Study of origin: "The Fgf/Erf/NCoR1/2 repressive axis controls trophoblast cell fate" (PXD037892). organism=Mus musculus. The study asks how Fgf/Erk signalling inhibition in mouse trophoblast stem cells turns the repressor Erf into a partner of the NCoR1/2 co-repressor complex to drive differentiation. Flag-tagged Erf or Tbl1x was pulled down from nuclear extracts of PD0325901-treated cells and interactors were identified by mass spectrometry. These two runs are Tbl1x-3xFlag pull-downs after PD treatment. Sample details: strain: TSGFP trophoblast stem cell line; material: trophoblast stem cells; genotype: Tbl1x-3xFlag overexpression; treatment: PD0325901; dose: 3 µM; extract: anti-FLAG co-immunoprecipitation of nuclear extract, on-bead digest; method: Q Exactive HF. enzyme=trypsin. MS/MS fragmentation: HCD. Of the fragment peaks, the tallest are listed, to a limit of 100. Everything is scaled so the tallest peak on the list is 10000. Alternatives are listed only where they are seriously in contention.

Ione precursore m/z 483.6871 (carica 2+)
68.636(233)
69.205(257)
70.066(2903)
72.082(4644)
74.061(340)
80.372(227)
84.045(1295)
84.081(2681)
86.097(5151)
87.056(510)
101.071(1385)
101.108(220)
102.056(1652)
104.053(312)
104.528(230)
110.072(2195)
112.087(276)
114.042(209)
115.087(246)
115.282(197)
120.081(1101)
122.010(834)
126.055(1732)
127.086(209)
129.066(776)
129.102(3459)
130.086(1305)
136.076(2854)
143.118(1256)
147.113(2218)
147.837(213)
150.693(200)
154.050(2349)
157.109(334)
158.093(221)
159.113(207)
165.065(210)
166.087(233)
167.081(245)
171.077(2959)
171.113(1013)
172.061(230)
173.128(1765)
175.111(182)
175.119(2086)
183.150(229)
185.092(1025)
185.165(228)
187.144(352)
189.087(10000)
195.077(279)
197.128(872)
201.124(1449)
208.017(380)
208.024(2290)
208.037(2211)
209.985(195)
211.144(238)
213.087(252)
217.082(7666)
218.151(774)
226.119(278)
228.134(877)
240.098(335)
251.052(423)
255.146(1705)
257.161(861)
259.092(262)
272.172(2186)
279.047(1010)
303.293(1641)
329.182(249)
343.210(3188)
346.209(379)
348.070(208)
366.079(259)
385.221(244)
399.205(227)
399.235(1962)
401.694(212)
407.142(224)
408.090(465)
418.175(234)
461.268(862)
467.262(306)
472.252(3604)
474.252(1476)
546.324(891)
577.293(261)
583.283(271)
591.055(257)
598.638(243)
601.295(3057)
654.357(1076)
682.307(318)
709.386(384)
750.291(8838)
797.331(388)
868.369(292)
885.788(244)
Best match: SEC[+45.9877]EEAPR 0.99
PTMs: methylthio (MMTS) blocking on C3; Elemental formula: C36H59N11O16S2; Precursor error: +1.4 ppm; Intensity explained: 41%; Bonds covered: 6 of 7; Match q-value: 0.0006; From protein: Lysine-specific demethylase 2B (Kdm2b, Q6P1G2); Position in protein: 741-748; Taxon: Mus musculus; Neutral mass: 965.360 Da
Identified fragments: 189.087 a2, 750.291 y6, 217.082 b2, 472.252 y4, 343.210 y3, 601.295 y5, 70.066 imm P, 272.172 y2, 175.119 y1, 255.146 y2-NH3, 102.056 imm E, 84.045 imm E-H2O, 408.090 int(EC[+45.9877]E), 157.109 y1-H2O, 112.087 imm R-NH3, 583.283 y5-H2O, 366.079 b3, 158.093 y1-NH3, 348.070 b3-H2O